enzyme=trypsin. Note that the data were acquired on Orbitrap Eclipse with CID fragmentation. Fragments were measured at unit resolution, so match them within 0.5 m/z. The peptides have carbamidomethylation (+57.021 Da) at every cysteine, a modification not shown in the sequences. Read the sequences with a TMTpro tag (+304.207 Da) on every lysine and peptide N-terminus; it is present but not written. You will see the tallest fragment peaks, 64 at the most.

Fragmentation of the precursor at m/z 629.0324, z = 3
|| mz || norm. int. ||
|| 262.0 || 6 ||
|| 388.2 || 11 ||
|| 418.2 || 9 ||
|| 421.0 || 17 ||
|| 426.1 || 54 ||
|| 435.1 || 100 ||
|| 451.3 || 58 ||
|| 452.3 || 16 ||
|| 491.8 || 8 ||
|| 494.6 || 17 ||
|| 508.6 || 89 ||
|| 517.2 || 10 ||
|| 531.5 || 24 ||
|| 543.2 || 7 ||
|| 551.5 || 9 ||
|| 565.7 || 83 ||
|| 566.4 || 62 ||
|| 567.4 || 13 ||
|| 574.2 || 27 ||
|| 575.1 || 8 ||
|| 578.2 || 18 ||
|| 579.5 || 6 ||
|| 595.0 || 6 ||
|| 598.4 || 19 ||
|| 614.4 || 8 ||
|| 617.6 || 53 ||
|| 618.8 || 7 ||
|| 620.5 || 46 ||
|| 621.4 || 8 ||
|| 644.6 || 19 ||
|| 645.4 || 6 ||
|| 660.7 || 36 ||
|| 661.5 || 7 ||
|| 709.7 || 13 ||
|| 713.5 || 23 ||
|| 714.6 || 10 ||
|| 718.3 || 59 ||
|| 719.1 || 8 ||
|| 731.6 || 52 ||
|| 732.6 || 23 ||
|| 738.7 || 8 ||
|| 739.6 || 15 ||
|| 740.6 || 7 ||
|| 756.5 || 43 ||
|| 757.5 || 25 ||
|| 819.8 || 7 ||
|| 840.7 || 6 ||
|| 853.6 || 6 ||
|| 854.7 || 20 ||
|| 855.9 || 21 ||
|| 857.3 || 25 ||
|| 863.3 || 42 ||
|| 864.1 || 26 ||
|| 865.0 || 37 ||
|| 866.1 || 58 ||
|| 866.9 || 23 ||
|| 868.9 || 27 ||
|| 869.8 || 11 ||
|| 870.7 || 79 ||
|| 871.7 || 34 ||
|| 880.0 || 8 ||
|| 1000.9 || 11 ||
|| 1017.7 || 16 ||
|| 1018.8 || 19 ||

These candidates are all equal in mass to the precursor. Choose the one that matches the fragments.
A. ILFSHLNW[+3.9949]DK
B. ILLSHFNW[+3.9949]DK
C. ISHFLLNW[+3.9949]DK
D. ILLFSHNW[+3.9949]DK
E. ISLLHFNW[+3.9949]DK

Best fit: B
Ion types: b and y; matched: 10 for A, 17 for B, 9 for C, 12 for D and 15 for E.

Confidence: probable, 90%
Fragment ions:
mz,ion
418.2,b1
426.1,b5-H2O^2
435.1,b5^2
451.3,y1
452.3,y1 isotope
508.6,b6^2
531.5,b2
565.7,b7^2
566.4,y2
567.4,y2 isotope
578.2,y6^2
644.6,b3
660.7,b8^2
713.5,b4-H2O
714.6,b4-H2O isotope
718.3,b9^2
731.6,b4
732.6,b4 isotope
756.5,y3
757.5,y3 isotope
853.6,y4-NH3
870.7,y4
871.7,y4 isotope
1017.7,y5